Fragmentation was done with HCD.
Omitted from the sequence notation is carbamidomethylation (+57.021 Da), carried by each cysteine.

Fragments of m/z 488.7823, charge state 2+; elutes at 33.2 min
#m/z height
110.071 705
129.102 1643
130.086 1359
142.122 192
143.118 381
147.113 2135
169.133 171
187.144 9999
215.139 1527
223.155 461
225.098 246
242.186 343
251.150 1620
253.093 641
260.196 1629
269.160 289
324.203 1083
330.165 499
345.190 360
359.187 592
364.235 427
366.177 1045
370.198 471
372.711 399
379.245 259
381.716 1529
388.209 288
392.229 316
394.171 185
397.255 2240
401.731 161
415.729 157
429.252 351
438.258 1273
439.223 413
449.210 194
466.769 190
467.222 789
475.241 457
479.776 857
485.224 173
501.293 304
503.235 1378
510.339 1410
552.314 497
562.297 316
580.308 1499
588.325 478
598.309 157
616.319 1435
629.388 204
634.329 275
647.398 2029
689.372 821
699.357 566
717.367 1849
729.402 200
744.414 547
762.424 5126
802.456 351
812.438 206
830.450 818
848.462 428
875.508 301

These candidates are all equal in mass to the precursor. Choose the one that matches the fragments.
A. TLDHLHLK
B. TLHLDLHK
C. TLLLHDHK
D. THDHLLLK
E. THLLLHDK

The answer is A, TLDHLHLK. The matched b and y ions number 18 for A, 10 for B, 8 for C, 8 for D and 5 for E.

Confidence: 99%
Matched peaks:
147.113	y1
260.196	y2
397.255	y3
510.339	y4
647.398	y5
324.203	y5^2
762.424	y6
381.716	y6^2
875.508	y7
438.258	y7^2
215.139	b2
330.165	b3
467.222	b4
580.308	b5
717.367	b6
359.187	b6^2
830.450	b7
415.729	b7^2
129.102	y1-H2O
130.086	y1-NH3
242.186	y2-H2O
379.245	y3-H2O
744.414	y6-H2O
372.711	y6-H2O^2
429.252	y7-H2O^2
449.210	b4-H2O
562.297	b5-H2O
699.357	b6-H2O
812.438	b7-H2O
187.144	a2
552.314	a5
689.372	a6
802.456	a7
479.776	p-H2O^2
223.155	int HL-CO
225.098	int DH-CO
251.150	int HL
253.093	int DH
364.235	int LHL
366.177	int LDH
388.209	int HLH
501.293	int HLHL
503.235	int DHLH
110.071	imm. H